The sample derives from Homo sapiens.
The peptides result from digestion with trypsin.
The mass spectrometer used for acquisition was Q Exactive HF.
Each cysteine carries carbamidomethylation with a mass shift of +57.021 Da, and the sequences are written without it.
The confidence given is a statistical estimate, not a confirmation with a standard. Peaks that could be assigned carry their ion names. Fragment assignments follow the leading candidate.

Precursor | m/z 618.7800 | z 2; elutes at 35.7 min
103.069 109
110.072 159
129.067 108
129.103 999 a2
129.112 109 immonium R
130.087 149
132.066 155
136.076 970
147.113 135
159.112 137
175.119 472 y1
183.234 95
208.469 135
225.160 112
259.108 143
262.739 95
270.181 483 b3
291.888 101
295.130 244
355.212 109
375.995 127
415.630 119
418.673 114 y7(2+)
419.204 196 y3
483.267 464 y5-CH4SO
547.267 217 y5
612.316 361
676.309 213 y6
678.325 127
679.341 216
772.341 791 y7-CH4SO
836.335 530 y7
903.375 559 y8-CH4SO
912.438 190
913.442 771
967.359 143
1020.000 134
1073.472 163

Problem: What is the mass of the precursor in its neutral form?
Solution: Computed: 1235.545 Da. Method: (m/z − 1.00728) × 2.

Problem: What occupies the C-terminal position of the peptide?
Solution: It is arginine (R).

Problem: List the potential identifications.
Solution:
* VGLMCEGAPM(ox)R | 99%

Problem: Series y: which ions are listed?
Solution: y1, y3, y5, y6 and y7.

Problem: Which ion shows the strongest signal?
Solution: The peak at m/z 129.103 is a2: the first 2 residues (VG), charge 1+, minus CO.

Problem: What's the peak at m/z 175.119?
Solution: The peak at m/z 175.119 is assigned to y1, which represents the last residue (R), charge 1+.